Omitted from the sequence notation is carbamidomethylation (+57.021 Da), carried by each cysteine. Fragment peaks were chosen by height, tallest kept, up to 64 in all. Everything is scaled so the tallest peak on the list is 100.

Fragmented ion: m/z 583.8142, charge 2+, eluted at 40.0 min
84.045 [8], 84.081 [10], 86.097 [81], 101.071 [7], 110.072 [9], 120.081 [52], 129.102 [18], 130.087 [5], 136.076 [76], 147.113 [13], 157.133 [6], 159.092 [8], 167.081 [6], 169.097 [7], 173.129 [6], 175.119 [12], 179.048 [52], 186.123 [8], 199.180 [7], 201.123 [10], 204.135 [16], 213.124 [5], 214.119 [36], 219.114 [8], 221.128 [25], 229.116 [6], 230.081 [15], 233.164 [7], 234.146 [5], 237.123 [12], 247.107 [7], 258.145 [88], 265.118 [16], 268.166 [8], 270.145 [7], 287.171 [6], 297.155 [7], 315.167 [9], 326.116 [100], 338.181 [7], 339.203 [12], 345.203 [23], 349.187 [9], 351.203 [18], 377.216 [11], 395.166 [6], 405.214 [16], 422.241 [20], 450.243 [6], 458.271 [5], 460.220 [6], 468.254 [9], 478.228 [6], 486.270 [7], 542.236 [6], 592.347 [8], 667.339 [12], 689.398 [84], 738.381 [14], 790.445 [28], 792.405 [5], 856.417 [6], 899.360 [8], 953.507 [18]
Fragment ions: {"y1": 147.113, "y2": 204.135, "y3": 351.203, "y4": 422.241, "y6": 592.347, "y7": 689.398, "y7++": 345.203, "y8": 790.445, "y9": 953.507, "b3": 214.119, "b5": 478.228, "y1-H2O": 129.102, "y1-NH3": 130.087, "y4-NH3": 405.214, "y9-H2O++": 468.254, "b5-H2O": 460.220, "a3": 186.123, "internal AF": 219.114, "internal YT-CO": 237.123, "internal YT-H2O": 247.107, "internal YT": 265.118, "internal PGI": 268.166, "internal PGIA": 339.203, "internal PGIAF": 486.270, "immonium K-NH3": 84.081, "immonium L/I": 86.097, "immonium F": 120.081, "immonium Y": 136.076}
Candidate sequences:
- GGVYTPGIAFGK (high)
Mods: none
Molecular formula: C55H83N13O15
Calculated mass: 1165.6132 Da
Organism: Psylliodes chrysocephalus
Measured neutral mass: 1165.614 Da

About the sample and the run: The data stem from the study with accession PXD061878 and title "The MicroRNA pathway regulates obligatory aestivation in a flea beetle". Species sampled: Psylliodes chrysocephalus. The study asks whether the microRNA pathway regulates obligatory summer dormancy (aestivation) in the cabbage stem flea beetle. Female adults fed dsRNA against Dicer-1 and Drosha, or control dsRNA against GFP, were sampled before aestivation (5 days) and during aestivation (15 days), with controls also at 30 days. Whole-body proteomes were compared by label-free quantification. Enzyme: trypsin. Fragmentation was carried out by HCD, with Q Exactive as the instrument.